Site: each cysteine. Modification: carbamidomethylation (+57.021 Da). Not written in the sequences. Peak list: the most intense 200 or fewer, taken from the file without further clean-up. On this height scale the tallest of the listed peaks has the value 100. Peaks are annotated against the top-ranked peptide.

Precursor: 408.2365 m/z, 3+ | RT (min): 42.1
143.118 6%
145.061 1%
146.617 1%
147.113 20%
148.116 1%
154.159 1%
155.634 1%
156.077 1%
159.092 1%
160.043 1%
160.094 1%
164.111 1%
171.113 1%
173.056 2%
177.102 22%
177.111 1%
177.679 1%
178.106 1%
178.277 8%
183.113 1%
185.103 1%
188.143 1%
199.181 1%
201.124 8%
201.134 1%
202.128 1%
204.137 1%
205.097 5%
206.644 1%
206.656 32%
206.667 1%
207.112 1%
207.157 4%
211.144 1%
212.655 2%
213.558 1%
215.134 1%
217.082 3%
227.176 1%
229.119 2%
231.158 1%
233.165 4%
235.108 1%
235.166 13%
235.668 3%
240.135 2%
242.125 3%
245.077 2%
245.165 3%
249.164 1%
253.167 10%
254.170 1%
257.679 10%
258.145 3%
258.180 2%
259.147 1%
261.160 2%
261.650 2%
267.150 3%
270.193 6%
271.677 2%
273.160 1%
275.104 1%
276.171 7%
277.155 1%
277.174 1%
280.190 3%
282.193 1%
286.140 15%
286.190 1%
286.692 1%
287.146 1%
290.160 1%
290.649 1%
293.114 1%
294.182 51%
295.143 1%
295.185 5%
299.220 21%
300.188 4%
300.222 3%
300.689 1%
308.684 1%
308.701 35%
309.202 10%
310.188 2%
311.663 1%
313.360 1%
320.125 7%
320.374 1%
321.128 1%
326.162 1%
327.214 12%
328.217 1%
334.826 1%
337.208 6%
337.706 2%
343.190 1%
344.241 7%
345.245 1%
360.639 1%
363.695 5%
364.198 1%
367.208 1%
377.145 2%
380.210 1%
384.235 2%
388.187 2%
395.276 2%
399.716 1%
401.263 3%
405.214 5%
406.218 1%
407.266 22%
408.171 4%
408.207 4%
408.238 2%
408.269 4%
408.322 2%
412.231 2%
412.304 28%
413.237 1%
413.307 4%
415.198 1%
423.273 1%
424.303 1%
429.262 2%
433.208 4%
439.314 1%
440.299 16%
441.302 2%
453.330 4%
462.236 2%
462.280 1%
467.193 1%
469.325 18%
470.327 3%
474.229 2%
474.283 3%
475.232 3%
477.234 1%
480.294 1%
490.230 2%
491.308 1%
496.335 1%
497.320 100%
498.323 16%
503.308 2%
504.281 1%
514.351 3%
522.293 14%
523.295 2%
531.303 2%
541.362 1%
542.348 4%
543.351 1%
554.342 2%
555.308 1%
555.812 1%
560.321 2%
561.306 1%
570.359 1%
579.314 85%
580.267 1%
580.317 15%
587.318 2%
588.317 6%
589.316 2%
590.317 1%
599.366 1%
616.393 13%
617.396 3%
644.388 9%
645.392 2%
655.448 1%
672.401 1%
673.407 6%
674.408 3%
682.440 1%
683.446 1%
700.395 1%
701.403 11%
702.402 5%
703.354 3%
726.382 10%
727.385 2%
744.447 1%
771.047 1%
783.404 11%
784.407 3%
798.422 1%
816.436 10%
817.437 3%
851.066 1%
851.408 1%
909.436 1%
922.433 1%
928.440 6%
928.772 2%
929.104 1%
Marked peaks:
147.11	y1
294.18	y2
204.14	y3++
522.29	y4
261.65	y4++
579.31	y5
290.16	y5++
726.38	y6
363.70	y6++
783.40	y7
555.31	y10++
270.19	b2
327.21	b3
164.11	b3++
440.30	b4
497.32	b5
249.16	b5++
644.39	b6
701.40	b7
816.44	b8
276.17	y2-H2O
277.16	y2-NH3
504.28	y4-H2O
561.31	y5-H2O
253.17	b2-NH3
310.19	b3-NH3
423.27	b4-NH3
480.29	b5-NH3
798.42	b8-H2O
399.72	b8-H2O++
299.22	a3
412.30	a4
469.33	a5
616.39	a6
408.24	precursor+++
143.12	internal GI-CO
145.06	internal GD-CO
171.11	internal GI
173.06	internal GD
177.10	internal GF-CO
201.12	internal DI-CO
205.10	internal GF
229.12	internal DI
233.17	internal IF-CO
261.16	internal IF
286.14	internal GDI
320.13	internal FGD
377.15	internal GFGD
384.24	internal RGIG
433.21	internal FGDI
148.12	y1 M+1
178.11	internal GF-CO M+1
202.13	internal DI-CO M+1
254.17	b2-NH3 M+1
277.17	y2-H2O M+1
287.15	internal GDI M+1
295.19	y2 M+1
300.22	a3 M+1
321.13	internal FGD M+1
328.22	b3 M+1
364.20	y6++ M+1
413.31	a4 M+1
441.30	b4 M+1
470.33	a5 M+1
498.32	b5 M+1
523.30	y4 M+1
555.81	y10++ M+1
580.32	y5 M+1
617.40	a6 M+1
645.39	b6 M+1
702.40	b7 M+1
727.39	y6 M+1
784.41	y7 M+1
817.44	b8 M+1
Assignment: IRGIGFGDIFK (99%)
Elemental formula: C58H91N15O14 | Matched intensity: 66% | Bond coverage: 10 of 10 | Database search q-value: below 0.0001 | Measured neutral mass: 1221.688 Da | Order taken from the database: none

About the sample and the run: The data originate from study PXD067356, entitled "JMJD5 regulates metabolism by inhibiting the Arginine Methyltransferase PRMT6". The study's record names Homo sapiens and Mus musculus. The study asks how the dioxygenase JMJD5 acts on its targets and identifies arginine hydroxylation of ISY1, which then inhibits PRMT6. These runs analyse ISY1 in the presence of wild-type or catalytically dead JMJD5, in triplicate, presumably to detect the JMJD5-dependent hydroxylation. Sample conditions: genotype: JMJD5 wild type. Proteins were cut into peptides with trypsin. Instrument: Orbitrap Fusion Lumos; fragmentation: HCD.